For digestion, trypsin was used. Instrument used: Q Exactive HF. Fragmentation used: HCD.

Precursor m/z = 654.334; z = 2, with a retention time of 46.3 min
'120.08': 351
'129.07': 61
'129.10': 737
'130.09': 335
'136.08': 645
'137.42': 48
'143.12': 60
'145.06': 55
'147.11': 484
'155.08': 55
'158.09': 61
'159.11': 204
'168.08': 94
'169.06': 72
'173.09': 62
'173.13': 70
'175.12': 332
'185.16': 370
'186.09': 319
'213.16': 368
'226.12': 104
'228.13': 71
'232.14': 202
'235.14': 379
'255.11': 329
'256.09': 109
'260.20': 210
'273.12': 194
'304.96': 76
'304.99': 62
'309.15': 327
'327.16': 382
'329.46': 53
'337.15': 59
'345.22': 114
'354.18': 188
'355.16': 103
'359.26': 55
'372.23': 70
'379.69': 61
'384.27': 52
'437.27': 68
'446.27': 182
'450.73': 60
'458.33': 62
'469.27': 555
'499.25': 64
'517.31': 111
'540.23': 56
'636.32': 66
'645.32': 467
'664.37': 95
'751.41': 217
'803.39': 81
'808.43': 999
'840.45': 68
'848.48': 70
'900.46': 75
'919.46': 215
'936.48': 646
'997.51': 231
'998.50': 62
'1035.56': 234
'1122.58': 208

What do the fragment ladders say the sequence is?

Precursor m/z 654.334 at 2+ works out to 1306.653 Da neutral mass.

From the C-terminus, the y series, with water plus one proton (19.018) as its origin:
y1 175.12: +156.10 = R
y2 232.14: +57.02 = G
y3 345.22: +113.08 = L/I
y4 446.27: +101.05 = T
y5 517.31: +71.04 = A
y6 664.37: +147.06 = F
y7 751.41: +87.04 = S
y8 808.43: +57.02 = G
y9 936.48: +128.05 = Q
y10 1035.56: +99.08 = V
y11 1122.58: +87.02 = S
From the last y ion to the intact peptide (MH+): 185.08 = a gap (could be A + N, or G + Q, in either order)

b series from the N-terminal end, starting value H+ (1.007):
b2 186.09: +185.08 = a gap (could be A + N, or G + Q, in either order)
b3 273.12: +87.03 = S

Partial sequence: [185.08]SVQGSFATLGR. Any L could be I.

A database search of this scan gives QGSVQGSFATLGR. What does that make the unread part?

QG accounts for the 185.08 gap (calc. 185.080).
Peptide mass: 1306.663 Da (calculated).

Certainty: 99%
Ion assignments: 808.43 (y(8)), 936.48 (y(9)), 645.32 (precursor-H2O²⁺), 120.08 (F immonium), 175.12 (y(1)), 255.11 (b(3)-H2O), 186.09 (b(2)), 1035.56 (y(10)), 751.41 (y(7)), 919.46 (y(9)-NH3), 1122.58 (y(11)), 232.14 (y(2)), 273.12 (b(3)), 354.18 (b(4)-H2O), 446.27 (y(4)), 345.22 (y(3)), 517.31 (y(5)), 256.09 (b(3)-NH3), 355.16 (b(4)-NH3), 664.37 (y(6)), 168.08 (b(2)-H2O), 169.06 (b(2)-NH3), 228.13 (internal VQ), 173.09 (internal AT), 158.09 (a(2)), 145.06 (internal GS), 155.08 (internal AT-H2O)